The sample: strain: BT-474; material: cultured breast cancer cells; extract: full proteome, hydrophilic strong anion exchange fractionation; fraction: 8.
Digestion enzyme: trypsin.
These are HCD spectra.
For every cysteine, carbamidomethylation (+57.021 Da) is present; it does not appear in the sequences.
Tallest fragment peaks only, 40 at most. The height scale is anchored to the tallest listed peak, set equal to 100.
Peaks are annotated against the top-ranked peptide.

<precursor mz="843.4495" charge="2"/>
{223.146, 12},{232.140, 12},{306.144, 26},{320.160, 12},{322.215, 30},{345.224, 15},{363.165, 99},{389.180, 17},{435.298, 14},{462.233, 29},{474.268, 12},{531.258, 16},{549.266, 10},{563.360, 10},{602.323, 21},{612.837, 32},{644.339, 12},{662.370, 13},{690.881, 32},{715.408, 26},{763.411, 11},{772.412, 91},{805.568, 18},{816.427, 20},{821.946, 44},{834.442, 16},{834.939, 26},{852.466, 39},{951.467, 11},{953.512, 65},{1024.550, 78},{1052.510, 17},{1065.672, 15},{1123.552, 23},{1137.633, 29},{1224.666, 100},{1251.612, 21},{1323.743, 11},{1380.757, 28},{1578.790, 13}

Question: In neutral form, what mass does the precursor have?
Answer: Taking the proton mass 1.00728 off the m/z and then multiplying by 2 gives 1684.884 Da.

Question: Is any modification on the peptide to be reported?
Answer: Yes. To be listed: carbamylation on the N-terminus.

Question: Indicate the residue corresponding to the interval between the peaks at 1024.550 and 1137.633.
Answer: That is a gap of 113.083, so it matches leucine or isoleucine (L/I) (residue mass 113.084).

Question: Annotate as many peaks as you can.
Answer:
232.140 → y2
345.224 → y3
474.268 → y4
602.323 → y5
715.408 → y6
852.466 → y7
953.512 → y8
1024.550 → y9
1137.633 → y10
1224.666 → y11
612.837 → y11++
1323.743 → y12
662.370 → y12++
1380.757 → y13
690.881 → y13++
772.412 → y14++
306.144 → b2
363.165 → b3
462.233 → b4
549.266 → b5
763.411 → y14-H2O++
531.258 → b5-H2O
644.339 → b6-H2O
816.427 → b8-H2O
834.939 → precursor-NH3++
320.160 → internal-YGV

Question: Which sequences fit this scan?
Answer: (+43.01)-VYGVSLATHLQELGR
ID confidence: high
Other possibilities: n/a

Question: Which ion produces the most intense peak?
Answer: The annotation at m/z 1224.666 is y11, which stands for the last 11 residues (SLATHLQELGR), charge 1+.

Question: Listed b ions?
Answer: b2, b3, b4 and b5.